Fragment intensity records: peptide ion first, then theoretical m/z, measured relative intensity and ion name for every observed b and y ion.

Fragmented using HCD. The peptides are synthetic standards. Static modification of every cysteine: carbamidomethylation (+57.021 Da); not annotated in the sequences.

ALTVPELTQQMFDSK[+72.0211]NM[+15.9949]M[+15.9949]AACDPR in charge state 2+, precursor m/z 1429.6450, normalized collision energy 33
175.119	77 [y1]
185.128	75 [b2]
272.172	1000 [y2]
286.176	148 [b3]
385.245	18 [b4]
387.199	12 [y3]

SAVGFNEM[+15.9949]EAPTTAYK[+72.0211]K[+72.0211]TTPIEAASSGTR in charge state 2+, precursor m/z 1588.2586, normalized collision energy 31
175.119	39 [y1]
276.167	27 [y2]
315.166	23 [b4]
333.188	59 [y3]
420.220	118 [y4]
462.235	14 [b5]
507.252	160 [y5]
576.278	19 [b6]
578.289	264 [y6]
649.326	147 [y7]
705.320	109 [b7]
778.369	213 [y8]
852.356	42 [b8]
891.453	12 [y9]
981.398	79 [b9]
988.506	1000 [y10]
1052.435	86 [b10]
1062.545	52 [y19²⁺]
1089.553	252 [y11]
1190.601	275 [y12]
1299.618	32 [b23²⁺]
1390.717	224 [y13]
1422.621	26 [b14]
1544.743	15 [y28²⁺]
1590.833	42 [y14]
1753.897	9 [y15]
1824.934	13 [y16]

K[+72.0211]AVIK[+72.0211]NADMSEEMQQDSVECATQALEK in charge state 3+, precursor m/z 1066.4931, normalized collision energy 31
147.113	433 [y1]
272.160	508 [b2]
276.155	522 [y2]
371.229	1000 [b3]
389.239	627 [y3]
399.740	55 [b6²⁺]
435.258	19 [b7²⁺]
460.277	747 [y4]
484.313	426 [b4]
492.772	75 [b8²⁺]
558.292	129 [b9²⁺]
588.335	423 [y5]
601.808	230 [b10²⁺]
666.329	83 [b11²⁺]
684.429	687 [b5]
689.383	736 [y6]
730.851	164 [b12²⁺]
760.420	539 [y7]
796.371	130 [b13²⁺]
798.472	174 [b6]
869.509	480 [b7]
924.429	117 [b15²⁺]
933.914	5 [y16²⁺]
981.943	56 [b16²⁺]
984.536	261 [b8]
1115.577	376 [b9]
1164.985	46 [y20²⁺]
1202.609	160 [b10]
1331.651	205 [b11]
1460.694	488 [b12]
1526.183	10 [b26²⁺]
1591.734	80 [b13]
1719.793	105 [b14]
1847.851	12 [b15]
1962.878	38 [b16]

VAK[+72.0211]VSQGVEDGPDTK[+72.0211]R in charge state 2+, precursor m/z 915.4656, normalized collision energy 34
171.113	48 [b2]
175.119	135 [y1]
371.229	1000 [b3]
375.235	59 [y2]
470.297	68 [b4]
476.283	240 [y3]
557.329	11 [b5]
591.310	24 [y4]
688.362	69 [y5]
728.352	25 [b14²⁺]
742.409	30 [b7]
745.384	777 [y6]
860.411	104 [y7]
989.453	230 [y8]
1088.522	98 [y9]
1145.543	400 [y10]
1273.602	87 [y11]
1360.634	635 [y12]
1459.702	236 [y13]
1659.818	17 [y14]

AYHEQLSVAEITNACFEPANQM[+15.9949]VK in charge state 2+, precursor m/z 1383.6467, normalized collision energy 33
147.113	43 [y1]
246.181	35 [y2]
372.167	1000 [b3]
393.217	163 [y3]
501.209	770 [b4]
521.275	95 [y4]
629.268	984 [b5]
635.318	160 [y5]
706.355	39 [y6]
742.352	831 [b6]
803.408	974 [y7]
829.384	395 [b7]
928.452	340 [b8]
932.451	108 [y8]
999.489	381 [b9]
1079.519	88 [y9]
1128.532	465 [b10]
1241.616	213 [b11]
1342.664	40 [b12]
1456.707	36 [b13]
1527.744	79 [b14]

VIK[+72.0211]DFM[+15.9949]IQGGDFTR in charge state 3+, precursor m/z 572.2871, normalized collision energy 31
175.119	459 [y1]
212.121	23 [y3²⁺]
213.160	314 [b2]
276.167	53 [y2]
390.685	11 [y7²⁺]
411.707	141 [b6²⁺]
413.276	117 [b3]
423.235	201 [y3]
447.227	6 [y8²⁺]
468.249	43 [b7²⁺]
528.303	128 [b4]
538.262	104 [y4]
589.300	26 [b10²⁺]
595.283	68 [y5]
652.305	1000 [y6]
675.371	307 [b5]
720.347	71 [b12²⁺]
780.363	247 [y7]
822.407	182 [b6]
893.448	149 [y8]
1040.483	6 [y9]

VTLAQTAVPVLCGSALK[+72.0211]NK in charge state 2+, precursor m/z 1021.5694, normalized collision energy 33
147.113	144 [y1]
201.123	568 [b2]
261.156	545 [y2]
314.207	753 [b3]
385.245	930 [b4]
461.272	917 [y3]
513.303	297 [b5]
574.356	980 [y4]
614.351	342 [b6]
645.393	636 [y5]
685.388	527 [b7]
732.425	371 [y6]
789.446	1000 [y7]

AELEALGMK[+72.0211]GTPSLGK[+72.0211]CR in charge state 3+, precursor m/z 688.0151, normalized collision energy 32
175.119	645 [y1]
201.087	1000 [b2]
314.171	838 [b3]
443.214	183 [b4]
514.251	109 [b5]
524.266	85 [y9²⁺]
535.266	91 [y3]
587.295	47 [b11²⁺]
592.287	60 [y4]
679.337	60 [b13²⁺]
684.356	87 [b7]
689.844	329 [y11²⁺]
815.397	127 [b8]
931.479	16 [y16²⁺]
1015.513	89 [b9]
1047.525	130 [y9]
1173.582	37 [b11]
1247.641	28 [y10]
1357.667	17 [b13]

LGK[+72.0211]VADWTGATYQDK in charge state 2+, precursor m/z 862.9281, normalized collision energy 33
147.113	36 [y1]
171.113	29 [b2]
262.140	80 [y2]
371.229	1000 [b3]
390.198	75 [y3]
470.297	70 [b4]
535.251	10 [y9²⁺]
541.334	17 [b5]
553.262	163 [y4]
654.309	153 [y5]
656.361	15 [b6]
725.346	62 [y6]
782.368	226 [y7]
842.441	10 [b7]
883.416	234 [y8]
1069.495	191 [y9]
1172.595	15 [b11]
1184.522	214 [y10]
1255.559	394 [y11]
1354.627	140 [y12]
1611.765	14 [y14]

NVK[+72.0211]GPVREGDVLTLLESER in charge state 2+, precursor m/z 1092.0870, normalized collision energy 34
175.119	1000 [y1]
214.119	180 [b2]
391.194	358 [y3]
414.235	262 [b3]
847.452	210 [y7]
952.521	102 [b8]
960.536	151 [y8]
1059.604	821 [y9]
1124.569	855 [b10]
1360.695	192 [y12]
1792.980	203 [b16]

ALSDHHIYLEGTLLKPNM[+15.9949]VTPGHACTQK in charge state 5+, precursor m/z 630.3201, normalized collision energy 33
147.113	279 [y1]
185.128	451 [b2]
272.160	202 [b3]
275.171	54 [y2]
331.156	90 [b6²⁺]
376.219	69 [y3]
387.698	274 [b7²⁺]
401.187	260 [y7²⁺]
469.230	579 [b8²⁺]
524.246	99 [b5]
525.772	274 [b9²⁺]
618.804	121 [b11²⁺]
657.005	47 [y18³⁺]
661.305	853 [b6]
669.328	42 [b12²⁺]
684.019	32 [b18³⁺]
725.870	153 [b13²⁺]
774.389	1000 [b7]
782.412	45 [b14²⁺]
801.367	180 [y7]
937.453	477 [b8]
958.474	61 [b26³⁺]
1050.537	313 [b9]
1098.536	60 [y10]
1179.579	63 [b10]
1236.601	38 [b11]
1337.648	41 [b12]

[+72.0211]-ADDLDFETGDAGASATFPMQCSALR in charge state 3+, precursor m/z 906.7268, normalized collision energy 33
175.119	1000 [y1]
259.092	122 [b2]
288.203	600 [y2]
359.240	286 [y3]
446.272	466 [y4]
749.299	153 [b6]

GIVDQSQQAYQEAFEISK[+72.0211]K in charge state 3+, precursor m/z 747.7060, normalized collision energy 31
147.113	264 [y1]
171.113	733 [b2]
217.634	1 [y3²⁺]
270.181	271 [b3]
274.176	3 [y4²⁺]
338.697	2 [y5²⁺]
347.229	438 [y2]
385.208	112 [b4]
412.232	83 [y6²⁺]
434.261	1000 [y3]
447.750	6 [y7²⁺]
512.271	47 [y8²⁺]
513.267	162 [b5]
547.345	745 [y4]
576.301	19 [y9²⁺]
600.299	104 [b6]
657.832	1 [y10²⁺]
676.388	592 [y5]
728.357	85 [b7]
821.410	4 [y13²⁺]
823.456	820 [y6]
856.416	141 [b8]
864.926	2 [y14²⁺]
894.493	545 [y7]
927.453	287 [b9]
928.955	2 [y15²⁺]
986.468	4 [y16²⁺]
1023.536	500 [y8]
1036.003	2 [y17²⁺]
1090.516	106 [b10]
1092.545	17 [y18²⁺]
1151.594	233 [y9]
1218.575	20 [b11]
1314.658	121 [y10]
1347.618	14 [b12]
1385.695	68 [y11]
1418.655	15 [b13]
1513.753	7 [y12]
1641.812	2 [y13]